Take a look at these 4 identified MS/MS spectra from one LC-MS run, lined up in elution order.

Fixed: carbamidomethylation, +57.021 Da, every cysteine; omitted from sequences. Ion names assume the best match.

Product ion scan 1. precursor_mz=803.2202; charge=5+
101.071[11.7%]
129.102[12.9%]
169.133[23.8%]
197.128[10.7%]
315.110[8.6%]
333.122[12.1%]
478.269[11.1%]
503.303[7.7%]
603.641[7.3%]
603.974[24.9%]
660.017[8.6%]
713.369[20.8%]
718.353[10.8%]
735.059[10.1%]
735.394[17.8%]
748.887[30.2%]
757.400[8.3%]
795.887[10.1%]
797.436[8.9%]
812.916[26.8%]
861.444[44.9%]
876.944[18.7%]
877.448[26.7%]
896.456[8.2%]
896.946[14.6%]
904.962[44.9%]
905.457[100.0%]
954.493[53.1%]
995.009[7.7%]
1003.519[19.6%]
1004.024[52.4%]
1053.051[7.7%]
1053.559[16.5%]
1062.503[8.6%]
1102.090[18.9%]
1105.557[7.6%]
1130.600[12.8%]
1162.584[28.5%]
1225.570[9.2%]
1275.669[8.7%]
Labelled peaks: [(861.444, "y15++"), (904.962, "y16++ +S"), (603.641, "y16+++"), (954.493, "y17++ +V"), (1004.024, "y18++ +V"), (1053.559, "y19++ +V"), (1102.090, "y20++ +P"), (735.059, "y20+++"), (1130.600, "y21++ +G"), (713.369, "b12++"), (748.887, "b13++ +A"), (812.916, "b14++ +Q"), (876.944, "b15++ +Q"), (905.457, "b16++ +G"), (603.974, "b16+++"), (1003.519, "b18++ +PV"), (1053.051, "b19++ +V"), (735.394, "b20+++ +V"), (129.102, "y1-H2O+"), (896.456, "b16-H2O++"), (896.946, "b16-NH3++"), (995.009, "b18-NH3++"), (169.133, "internal-PV-CO"), (197.128, "internal-PV"), (101.071, "imm. Q"), (877.448, "b15++ M+1")]
Top candidate: LKELAQRQEEEAAQQGPVVVSPASDYKDKYSHLIGK
Estimated probability: 90%
Modified residues: none
Share of listed intensity explained: 81%
Protein's organism: Homo sapiens

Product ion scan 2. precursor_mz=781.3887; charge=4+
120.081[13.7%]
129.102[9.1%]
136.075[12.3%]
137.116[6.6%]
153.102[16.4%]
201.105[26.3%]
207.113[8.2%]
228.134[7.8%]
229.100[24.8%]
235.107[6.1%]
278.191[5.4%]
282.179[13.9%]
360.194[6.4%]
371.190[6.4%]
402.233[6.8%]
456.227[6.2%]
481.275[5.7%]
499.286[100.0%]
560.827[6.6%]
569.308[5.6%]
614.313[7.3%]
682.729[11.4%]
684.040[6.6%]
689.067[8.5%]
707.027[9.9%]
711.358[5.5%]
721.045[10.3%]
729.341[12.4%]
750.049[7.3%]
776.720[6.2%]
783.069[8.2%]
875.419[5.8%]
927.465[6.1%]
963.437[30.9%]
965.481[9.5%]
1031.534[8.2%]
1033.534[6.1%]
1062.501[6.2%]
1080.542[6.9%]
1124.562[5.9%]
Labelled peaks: [(402.233, "y4+"), (499.286, "y5+ +P"), (614.313, "y6+ +D"), (729.341, "y7+ +D"), (963.437, "y9+ +SF"), (1062.501, "y10+ +V"), (965.481, "y27+++"), (229.100, "b2+ +PM"), (456.227, "b4+ +IN"), (569.308, "b5+ +L"), (1080.542, "b20++"), (875.419, "b24+++"), (129.102, "y1-H2O+"), (481.275, "y5-H2O+"), (201.105, "a2+"), (207.113, "internal-SF-CO"), (228.134, "internal-IN"), (235.107, "internal-SF"), (120.081, "imm. F"), (136.075, "imm. Y")]
Top candidate: PMINLYTDKDTGKPKGEATVSFDDPPSAK
Estimated probability: 90%
Modified residues: none
Share of listed intensity explained: 66%
Protein's organism: Homo sapiens

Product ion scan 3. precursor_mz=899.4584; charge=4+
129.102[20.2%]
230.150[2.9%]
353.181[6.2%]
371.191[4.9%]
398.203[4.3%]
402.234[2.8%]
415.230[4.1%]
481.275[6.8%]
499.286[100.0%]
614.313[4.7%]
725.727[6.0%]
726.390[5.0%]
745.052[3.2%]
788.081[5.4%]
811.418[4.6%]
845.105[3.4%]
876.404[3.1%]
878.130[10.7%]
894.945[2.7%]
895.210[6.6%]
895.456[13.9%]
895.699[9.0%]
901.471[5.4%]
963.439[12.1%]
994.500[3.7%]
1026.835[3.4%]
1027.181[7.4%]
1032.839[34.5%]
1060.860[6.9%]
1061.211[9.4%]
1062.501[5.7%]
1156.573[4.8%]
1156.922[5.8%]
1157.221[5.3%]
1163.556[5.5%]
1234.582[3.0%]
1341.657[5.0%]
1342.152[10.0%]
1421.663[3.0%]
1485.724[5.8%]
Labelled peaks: [(402.234, "y4+"), (499.286, "y5+ +P"), (614.313, "y6+ +D"), (876.404, "y8+ +FD"), (963.439, "y9+ +S"), (1062.501, "y10+ +V"), (1163.556, "y11+ +T"), (1234.582, "y12+ +A"), (895.456, "y17++"), (745.052, "y21+++"), (1060.860, "y29+++"), (230.150, "b2+ +KT"), (415.230, "b4+ +GQ"), (725.727, "b19+++"), (811.418, "b22+++ +GEA"), (845.105, "b23+++ +T"), (878.130, "b24+++ +V"), (994.500, "b27+++ +SFD"), (1032.839, "b28+++ +D"), (129.102, "y1-H2O+"), (481.275, "y5-H2O+"), (398.203, "b4-NH3+"), (894.945, "parent-H2O++++"), (895.210, "parent-NH3++++"), (353.181, "internal-PPSA")]
Top candidate: KTGQPMINLYTDRETGKLKGEATVSFDDPPSAK
Estimated probability: 90%
Modified residues: none
Share of listed intensity explained: 76%
Protein's organism: Homo sapiens

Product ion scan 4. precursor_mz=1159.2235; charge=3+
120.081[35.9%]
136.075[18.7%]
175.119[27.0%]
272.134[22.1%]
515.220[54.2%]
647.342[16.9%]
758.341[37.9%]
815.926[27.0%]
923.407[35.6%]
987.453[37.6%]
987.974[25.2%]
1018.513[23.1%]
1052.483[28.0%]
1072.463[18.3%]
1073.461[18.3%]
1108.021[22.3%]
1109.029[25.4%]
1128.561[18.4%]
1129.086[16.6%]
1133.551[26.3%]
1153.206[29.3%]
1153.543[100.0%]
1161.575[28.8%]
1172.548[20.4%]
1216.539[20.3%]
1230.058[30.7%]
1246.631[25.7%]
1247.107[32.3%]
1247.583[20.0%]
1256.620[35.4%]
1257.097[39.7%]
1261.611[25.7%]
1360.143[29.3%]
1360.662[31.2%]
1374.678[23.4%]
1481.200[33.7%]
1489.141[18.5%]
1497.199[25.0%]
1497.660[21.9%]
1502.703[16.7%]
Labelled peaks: [(175.119, "y1+ +R"), (647.342, "y5+"), (1018.513, "y8+ +ELE"), (1133.551, "y9+ +D"), (1261.611, "y10+ +Q"), (1374.678, "y11+ +L"), (815.926, "y13++ +KQ"), (1481.200, "y24++"), (272.134, "b2+ +RD"), (515.220, "b5+ +AGD"), (758.341, "b7+ +KD"), (923.407, "b16++"), (987.453, "b17++ +K"), (1108.021, "b19++ +QL"), (1153.206, "parent-H2O+++"), (1153.543, "parent-NH3+++")]
Top candidate: RDAGDKDKEQELSEEDKQLQDELEMLVER
Estimated probability: 90%
Modified residues: none
Share of listed intensity explained: 47%
Protein's organism: Homo sapiens

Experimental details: Sample source (organism): Homo sapiens. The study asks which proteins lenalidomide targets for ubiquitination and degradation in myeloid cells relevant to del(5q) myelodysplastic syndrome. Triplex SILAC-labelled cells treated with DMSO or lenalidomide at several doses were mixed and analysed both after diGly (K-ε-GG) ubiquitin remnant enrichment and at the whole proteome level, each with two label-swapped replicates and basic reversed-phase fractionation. Conditions of this sample: extract: whole proteome; method: triplex SILAC (light/medium/heavy), basic reversed-phase fractionation, Q Exactive; silac mix: light lenalidomide 1 uM, medium lenalidomide 10 uM, heavy DMSO; fraction: 09. Peptides were produced with trypsin as the protease. The data were collected using HCD fragmentation.